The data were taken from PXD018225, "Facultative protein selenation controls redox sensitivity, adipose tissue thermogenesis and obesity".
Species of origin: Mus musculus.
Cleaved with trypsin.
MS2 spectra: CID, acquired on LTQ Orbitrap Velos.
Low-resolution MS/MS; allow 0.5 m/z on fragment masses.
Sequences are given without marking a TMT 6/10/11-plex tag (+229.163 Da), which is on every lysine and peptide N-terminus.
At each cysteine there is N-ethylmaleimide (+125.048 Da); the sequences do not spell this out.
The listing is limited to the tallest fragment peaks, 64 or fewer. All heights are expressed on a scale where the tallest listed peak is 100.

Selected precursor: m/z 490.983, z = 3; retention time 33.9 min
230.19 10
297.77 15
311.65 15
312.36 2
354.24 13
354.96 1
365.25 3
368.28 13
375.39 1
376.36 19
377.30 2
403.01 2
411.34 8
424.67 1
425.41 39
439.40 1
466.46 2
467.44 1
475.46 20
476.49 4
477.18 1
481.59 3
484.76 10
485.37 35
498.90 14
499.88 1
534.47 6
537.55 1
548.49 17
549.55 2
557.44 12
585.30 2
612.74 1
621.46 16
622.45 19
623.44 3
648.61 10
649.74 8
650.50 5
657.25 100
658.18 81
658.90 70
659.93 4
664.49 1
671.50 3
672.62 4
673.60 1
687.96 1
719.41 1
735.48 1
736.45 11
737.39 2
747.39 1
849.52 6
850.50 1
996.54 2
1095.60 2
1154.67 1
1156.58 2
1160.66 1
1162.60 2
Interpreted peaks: 376.36: y1 | 475.46: y2 | 498.90: b6^2 | 1095.60: b7 | 548.49: b7^2 | 311.65: b3^2 or y3^2 | 425.41: b5^2 or y5^2 | 622.45: y3 or b3 | 485.37: precursor-H2O^3 | 377.30: y1 iso1 | 476.49: y2 iso1
Proposed peptide: HVRQVFVK (95%)
Mods: only the fixed ones
Formula: C63[13C]8H117N17[15N]2O14
Theoretical neutral mass: 1469.9236 Da
Matched intensity: 29%
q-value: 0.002
Protein's organism: Mus musculus
Order not fixed by the main ion series: H1-F6